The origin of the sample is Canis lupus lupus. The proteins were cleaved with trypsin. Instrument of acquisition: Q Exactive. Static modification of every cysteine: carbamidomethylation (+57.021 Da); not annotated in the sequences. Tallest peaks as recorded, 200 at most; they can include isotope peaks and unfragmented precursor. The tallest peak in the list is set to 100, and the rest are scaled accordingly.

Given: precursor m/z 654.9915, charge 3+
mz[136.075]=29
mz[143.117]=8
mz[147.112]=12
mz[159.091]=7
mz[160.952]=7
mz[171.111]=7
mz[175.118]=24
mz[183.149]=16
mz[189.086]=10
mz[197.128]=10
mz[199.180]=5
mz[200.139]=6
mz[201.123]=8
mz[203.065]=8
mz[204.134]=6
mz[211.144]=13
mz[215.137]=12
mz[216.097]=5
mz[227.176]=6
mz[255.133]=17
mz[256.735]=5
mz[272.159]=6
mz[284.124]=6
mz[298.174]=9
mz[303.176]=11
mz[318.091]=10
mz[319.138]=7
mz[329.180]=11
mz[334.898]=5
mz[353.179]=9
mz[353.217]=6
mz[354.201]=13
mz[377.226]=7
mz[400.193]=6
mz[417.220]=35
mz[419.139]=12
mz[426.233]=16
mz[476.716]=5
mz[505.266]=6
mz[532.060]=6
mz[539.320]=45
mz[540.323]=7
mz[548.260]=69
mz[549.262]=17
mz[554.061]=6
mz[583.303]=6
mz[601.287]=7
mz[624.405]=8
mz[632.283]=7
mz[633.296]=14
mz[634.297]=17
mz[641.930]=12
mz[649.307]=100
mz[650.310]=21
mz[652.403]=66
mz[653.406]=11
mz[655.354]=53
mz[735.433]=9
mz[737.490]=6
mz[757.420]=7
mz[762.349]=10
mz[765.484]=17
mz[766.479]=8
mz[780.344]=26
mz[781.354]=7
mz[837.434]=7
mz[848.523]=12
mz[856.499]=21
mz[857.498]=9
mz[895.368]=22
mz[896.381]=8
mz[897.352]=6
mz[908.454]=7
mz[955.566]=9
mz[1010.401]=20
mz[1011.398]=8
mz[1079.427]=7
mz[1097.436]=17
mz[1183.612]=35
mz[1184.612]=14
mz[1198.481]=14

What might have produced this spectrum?
IPLSQLLTSDDMTMNQR (confidence 99%)

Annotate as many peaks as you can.
mz,ion
175.118,y1
183.149,a2
189.086,int. TS
197.128,int. LT-18
199.180,int. LL-28
201.123,int. LS
203.065,int. SD
211.144,b2
215.137,int. LT
216.097,int. SQ
227.176,int. LL
298.174,int. PLS
303.176,y2
318.091,int. SDD
329.180,int. LSQ
400.193,y3-17
417.220,y3
419.139,int. TSDD
426.233,int. PLSQ
539.320,b5
540.323,b5 iso1
548.260,y4
549.262,y4 iso1
624.405,a6
632.283,y5-17
649.307,y5
650.310,y5 iso1
652.403,b6
653.406,b6 iso1
737.490,a7
765.484,b7
780.344,y6
781.354,y6 iso1
848.523,b8-18
895.368,y7
1010.401,y8
1011.398,y8 iso1
1079.427,y9-18
1097.436,y9
1183.612,b11
1184.612,b11 iso1
1198.481,y10

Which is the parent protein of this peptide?
Extended synaptotagmin-2 (ESYT2, A0A8C0SNH6), residues 591 to 607; it is shared, with other genes numbering 4.

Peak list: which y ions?
y1, y2, y3, y4, y5, y6, y7, y8, y9 and y10.

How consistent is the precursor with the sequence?
Calculation gives m/z 654.9923, hence an error of -1.2 ppm.